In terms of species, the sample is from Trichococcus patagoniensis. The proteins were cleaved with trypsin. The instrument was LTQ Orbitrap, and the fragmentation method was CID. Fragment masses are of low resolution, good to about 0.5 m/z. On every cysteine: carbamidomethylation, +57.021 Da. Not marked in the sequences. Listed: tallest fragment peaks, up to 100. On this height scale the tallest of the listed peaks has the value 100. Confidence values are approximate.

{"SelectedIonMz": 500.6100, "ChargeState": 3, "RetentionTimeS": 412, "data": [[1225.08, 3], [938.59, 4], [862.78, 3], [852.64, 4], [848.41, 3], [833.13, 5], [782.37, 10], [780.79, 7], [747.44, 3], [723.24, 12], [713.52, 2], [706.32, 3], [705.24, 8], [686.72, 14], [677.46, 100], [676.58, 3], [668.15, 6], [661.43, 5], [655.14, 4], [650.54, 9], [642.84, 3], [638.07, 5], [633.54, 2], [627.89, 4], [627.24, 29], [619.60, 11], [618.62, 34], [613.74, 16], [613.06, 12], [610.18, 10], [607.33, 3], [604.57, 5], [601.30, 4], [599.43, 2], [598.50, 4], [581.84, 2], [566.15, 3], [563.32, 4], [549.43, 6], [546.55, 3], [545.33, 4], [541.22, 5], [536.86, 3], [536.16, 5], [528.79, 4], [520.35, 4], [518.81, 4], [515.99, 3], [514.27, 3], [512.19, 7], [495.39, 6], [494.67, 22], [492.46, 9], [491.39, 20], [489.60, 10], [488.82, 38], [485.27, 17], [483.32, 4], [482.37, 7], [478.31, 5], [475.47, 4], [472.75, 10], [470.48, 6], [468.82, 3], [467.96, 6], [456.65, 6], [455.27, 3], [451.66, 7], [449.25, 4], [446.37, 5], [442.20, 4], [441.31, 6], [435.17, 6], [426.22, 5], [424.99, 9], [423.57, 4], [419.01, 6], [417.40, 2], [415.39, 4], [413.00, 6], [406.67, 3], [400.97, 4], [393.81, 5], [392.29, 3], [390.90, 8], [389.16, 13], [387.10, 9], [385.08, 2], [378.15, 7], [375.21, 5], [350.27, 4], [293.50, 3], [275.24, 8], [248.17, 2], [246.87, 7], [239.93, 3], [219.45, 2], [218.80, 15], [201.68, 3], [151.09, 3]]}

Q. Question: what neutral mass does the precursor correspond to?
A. 1498.808 Da, obtained as 3 × (m/z − 1.00728).

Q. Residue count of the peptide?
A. Residue count: 12.

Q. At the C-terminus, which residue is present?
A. Residue: lysine (K).

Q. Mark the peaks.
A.
y2	275.24
b3	375.21
y3-17	387.10
b6^2+	389.16
b7^2+	424.99
b4	512.19
y9^2+	563.32
b10^2+	613.74
y10-18^2+	618.62
y10^2+	627.24
y6	723.24
b7	848.41

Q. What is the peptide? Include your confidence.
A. FVQHHKATFEKK [firm, 99%]